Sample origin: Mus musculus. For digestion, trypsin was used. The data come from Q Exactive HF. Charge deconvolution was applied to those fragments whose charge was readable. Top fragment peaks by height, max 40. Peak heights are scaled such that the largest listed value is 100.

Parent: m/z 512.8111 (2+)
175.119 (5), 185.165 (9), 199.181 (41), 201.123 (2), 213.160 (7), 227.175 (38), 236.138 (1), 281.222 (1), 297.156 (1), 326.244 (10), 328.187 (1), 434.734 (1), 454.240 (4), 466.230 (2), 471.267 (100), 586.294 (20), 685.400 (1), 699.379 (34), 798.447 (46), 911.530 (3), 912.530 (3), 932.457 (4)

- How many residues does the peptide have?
  Its length is 9 residues.

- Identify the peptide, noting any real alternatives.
  LLVLDPAQR
Probability correct: 99%

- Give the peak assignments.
  y1 +R (175.119), y4 +PAQ (471.267), y4^2+ (236.138), y5 +D (586.294), y6 +L (699.379), y7 +V (798.447), y8 +L (911.530), b2 +LL (227.175), b3 +V (326.244), y4-17 (454.240), a2 (199.181), internal LV-28 (185.165), internal LV (213.160), internal PAQ (297.156), internal VLD (328.187), y8 iso1 (912.530)

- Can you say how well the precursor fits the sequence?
  The expected m/z is 512.8111, making the error 0.0 ppm.

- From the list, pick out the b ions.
  b2 and b3.

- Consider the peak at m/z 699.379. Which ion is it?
  m/z 699.379 is y6: the last 6 residues (LDPAQR), charge 1+.